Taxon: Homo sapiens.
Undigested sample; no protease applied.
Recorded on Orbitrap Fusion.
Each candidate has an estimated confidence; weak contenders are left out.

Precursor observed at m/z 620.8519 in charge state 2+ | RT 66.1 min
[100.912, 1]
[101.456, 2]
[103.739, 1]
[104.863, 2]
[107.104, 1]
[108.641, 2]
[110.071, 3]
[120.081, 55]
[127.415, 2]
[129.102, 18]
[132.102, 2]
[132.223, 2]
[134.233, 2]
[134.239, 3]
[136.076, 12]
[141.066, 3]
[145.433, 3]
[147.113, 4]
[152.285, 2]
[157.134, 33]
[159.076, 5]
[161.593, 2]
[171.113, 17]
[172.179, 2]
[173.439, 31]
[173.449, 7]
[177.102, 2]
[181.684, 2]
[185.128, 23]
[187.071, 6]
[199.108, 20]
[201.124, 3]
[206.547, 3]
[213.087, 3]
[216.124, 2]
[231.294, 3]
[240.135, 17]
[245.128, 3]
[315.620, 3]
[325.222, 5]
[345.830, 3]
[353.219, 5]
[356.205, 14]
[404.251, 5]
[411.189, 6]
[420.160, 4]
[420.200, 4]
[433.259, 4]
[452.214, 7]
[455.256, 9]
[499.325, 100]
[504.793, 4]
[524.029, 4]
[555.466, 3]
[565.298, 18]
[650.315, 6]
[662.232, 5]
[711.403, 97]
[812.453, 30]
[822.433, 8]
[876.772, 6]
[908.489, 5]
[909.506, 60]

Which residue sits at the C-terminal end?
Lysine, written K.

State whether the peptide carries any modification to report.
Negative.

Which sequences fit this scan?
AIFPTPDPAALK
Probability correct: 0.99

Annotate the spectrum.
* 499.325 = y5
* 711.403 = y7
* 909.506 = y9
* 120.081 = Imm-F
* 157.134 = a2
* 812.453 = y8
* 185.128 = b2
* 199.108 = internal PT
* 129.102 = y1-H2O
* 565.298 = internal PDPAAL
* 171.113 = internal PT-CO
* 240.135 = internal PAA
* 356.205 = y7++
* 455.256 = y9++
* 452.214 = internal PDPAA
* 411.189 = internal PTPD
* 353.219 = internal PAAL
* 147.113 = y1
* 245.128 = internal FP
* 213.087 = internal PD